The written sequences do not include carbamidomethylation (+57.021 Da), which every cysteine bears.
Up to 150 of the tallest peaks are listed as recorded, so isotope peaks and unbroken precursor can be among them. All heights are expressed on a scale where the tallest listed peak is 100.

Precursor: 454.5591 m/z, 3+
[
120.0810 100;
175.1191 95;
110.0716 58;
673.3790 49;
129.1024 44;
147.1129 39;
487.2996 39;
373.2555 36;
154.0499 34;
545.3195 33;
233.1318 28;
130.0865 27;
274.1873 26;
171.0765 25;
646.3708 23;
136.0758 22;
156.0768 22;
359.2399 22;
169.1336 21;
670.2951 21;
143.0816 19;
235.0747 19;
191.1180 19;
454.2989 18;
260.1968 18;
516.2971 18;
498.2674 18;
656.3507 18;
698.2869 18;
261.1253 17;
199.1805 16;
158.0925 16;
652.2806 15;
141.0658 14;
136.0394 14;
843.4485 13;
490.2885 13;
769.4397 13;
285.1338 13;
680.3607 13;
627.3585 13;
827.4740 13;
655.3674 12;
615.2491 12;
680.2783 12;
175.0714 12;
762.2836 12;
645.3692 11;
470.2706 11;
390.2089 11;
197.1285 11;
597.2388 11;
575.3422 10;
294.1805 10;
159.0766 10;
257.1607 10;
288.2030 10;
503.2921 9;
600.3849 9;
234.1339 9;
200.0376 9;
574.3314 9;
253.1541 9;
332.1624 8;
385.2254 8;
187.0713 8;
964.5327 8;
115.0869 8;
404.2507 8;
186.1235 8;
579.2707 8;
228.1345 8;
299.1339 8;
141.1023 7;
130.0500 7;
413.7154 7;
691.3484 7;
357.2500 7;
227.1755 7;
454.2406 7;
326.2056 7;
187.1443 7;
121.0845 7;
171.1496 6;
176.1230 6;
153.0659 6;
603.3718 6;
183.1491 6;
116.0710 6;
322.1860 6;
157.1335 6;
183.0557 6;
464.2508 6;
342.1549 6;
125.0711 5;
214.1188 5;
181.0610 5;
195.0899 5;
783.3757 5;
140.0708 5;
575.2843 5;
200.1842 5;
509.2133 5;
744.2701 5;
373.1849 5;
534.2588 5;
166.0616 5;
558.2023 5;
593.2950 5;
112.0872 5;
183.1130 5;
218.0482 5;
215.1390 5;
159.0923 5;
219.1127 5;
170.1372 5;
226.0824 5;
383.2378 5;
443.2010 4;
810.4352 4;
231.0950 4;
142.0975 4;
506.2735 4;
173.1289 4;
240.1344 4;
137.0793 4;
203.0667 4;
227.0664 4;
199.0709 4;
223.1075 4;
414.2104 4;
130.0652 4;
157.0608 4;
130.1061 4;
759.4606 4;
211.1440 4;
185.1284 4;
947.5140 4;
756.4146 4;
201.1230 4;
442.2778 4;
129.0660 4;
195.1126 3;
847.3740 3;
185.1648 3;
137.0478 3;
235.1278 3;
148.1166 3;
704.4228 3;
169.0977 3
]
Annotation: 175.1191 [y(1)+] | 274.1873 [y(2)+] | 373.2555 [y(3)+] | 487.2996 [y(4)+] | 600.3849 [y(5)+] | 187.0713 [b(2)+] | 615.2491 [b(6)+] | 762.2836 [b(7)+] | 158.0925 [y(1)-NH3+] | 257.1607 [y(2)-NH3+] | 470.2706 [y(4)-NH3+] | 827.4740 [y(8)-CH4SO+] | 964.5327 [y(9)-CH4SO+] | 597.2388 [b(6)-H2O+] | 698.2869 [b(7)-CH4SO+] | 744.2701 [b(7)-H2O+] | 159.0766 [a(2)+] | 342.1549 [FHG internal] | 110.0716 [immonium H] | 112.0872 [immonium R-NH3] | 120.0810 [immonium F] | 121.0845 [immonium F M+1] | 176.1230 [y(1)+ M+1]
Interpretation: ADFHGSM(+15.99)LNVVR
ID confidence: firm
Modified residues: oxidation on M7
Chemical formula: C58H92N18O18S
Theoretical neutral mass: 1360.6558 Da
Error: -0.2 ppm
Explained intensity: 29%
Bond coverage: 7 of 11
Neutral mass: 1360.655 Da

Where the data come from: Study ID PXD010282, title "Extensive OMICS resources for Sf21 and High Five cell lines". The study covers Spodoptera frugiperda and Trichoplusia ni. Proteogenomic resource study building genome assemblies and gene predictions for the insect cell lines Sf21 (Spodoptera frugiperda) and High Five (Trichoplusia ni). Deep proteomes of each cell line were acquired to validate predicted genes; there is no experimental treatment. Sample details: strain: Sf21; material: cells; extract: tryptic peptides, high pH reversed-phase prefractionated; method: MaxQuant Andromeda peak list, HCD FTMS. Proteins were subjected to digestion with trypsin. Processing: isotope clusters collapsed and converted to charge 1; other peaks left as measured.